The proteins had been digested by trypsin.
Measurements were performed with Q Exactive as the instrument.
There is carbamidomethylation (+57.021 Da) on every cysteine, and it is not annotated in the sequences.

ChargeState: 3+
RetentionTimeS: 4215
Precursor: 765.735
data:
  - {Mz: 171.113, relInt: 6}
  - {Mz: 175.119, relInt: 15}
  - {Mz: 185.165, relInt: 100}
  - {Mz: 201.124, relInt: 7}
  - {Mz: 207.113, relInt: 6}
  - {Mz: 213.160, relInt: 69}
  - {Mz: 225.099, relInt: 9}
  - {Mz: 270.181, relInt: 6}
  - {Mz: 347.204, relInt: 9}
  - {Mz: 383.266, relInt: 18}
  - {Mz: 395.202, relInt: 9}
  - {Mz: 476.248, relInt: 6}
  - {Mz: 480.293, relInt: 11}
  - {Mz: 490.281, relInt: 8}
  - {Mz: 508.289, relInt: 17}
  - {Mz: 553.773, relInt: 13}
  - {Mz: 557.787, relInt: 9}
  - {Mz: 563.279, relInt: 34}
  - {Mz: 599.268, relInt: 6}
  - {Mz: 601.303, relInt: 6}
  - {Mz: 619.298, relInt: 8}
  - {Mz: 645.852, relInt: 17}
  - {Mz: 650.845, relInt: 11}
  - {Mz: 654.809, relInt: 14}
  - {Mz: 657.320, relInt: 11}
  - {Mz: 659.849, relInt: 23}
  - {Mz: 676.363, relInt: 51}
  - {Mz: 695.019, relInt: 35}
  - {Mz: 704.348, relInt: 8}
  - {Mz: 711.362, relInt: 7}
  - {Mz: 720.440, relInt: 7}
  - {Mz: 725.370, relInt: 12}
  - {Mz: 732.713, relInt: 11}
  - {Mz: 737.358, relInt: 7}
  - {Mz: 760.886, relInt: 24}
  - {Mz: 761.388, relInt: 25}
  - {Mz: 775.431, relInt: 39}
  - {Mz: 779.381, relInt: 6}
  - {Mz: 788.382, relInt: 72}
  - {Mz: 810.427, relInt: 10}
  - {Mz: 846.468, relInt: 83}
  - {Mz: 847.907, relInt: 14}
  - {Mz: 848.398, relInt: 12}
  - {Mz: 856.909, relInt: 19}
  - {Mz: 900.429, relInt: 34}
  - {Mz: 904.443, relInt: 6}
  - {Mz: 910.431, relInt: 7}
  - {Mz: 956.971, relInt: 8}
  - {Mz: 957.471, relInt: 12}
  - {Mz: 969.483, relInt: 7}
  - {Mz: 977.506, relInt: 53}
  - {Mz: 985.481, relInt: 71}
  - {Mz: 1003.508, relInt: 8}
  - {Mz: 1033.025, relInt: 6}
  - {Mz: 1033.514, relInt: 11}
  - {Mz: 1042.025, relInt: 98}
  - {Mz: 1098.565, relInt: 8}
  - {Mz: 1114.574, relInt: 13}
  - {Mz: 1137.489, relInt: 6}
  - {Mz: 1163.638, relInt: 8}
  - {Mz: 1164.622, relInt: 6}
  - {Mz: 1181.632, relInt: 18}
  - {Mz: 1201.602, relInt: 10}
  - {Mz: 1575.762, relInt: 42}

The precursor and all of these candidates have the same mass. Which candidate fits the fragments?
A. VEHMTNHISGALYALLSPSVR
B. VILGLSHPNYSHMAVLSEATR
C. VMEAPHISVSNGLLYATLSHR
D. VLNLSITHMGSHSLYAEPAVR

B; VILGLSHPNYSHMAVLSEATR. Tally of matched b and y ions: 2 for A, 28 for B, 3 for C and 4 for D.

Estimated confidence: 0.99
Peaks accounted for:
  171.11 internal-LG
  175.12 y1
  185.17 a2
  201.12 internal-LS
  213.16 b2
  225.10 internal-SH
  347.20 y3
  383.27 b4
  395.20 internal-GLSH
  476.25 y4
  557.79 y10²⁺
  563.28 y5
  601.30 y11²⁺
  650.85 b12-H2O²⁺
  657.32 y18³⁺
  659.85 b12²⁺
  676.36 y6
  695.02 y19³⁺
  720.44 b7
  725.37 b13²⁺
  732.71 y20³⁺
  760.89 b14²⁺
  761.39 b14²⁺+i
  775.43 y7
  779.38 y14-H2O²⁺
  788.38 y14²⁺
  810.43 b15²⁺
  846.47 y8
  847.91 y15-H2O²⁺
  848.40 y15-NH3²⁺
  856.91 y15²⁺
  900.43 y16²⁺
  956.97 y17²⁺
  957.47 y17²⁺+i
  977.51 y9
  985.48 y18²⁺
  1033.03 y19-H2O²⁺
  1033.51 y19-NH3²⁺
  1042.03 y19²⁺
  1098.57 y20²⁺
  1114.57 y10
  1181.63 b11
  1201.60 y11
  1575.76 y14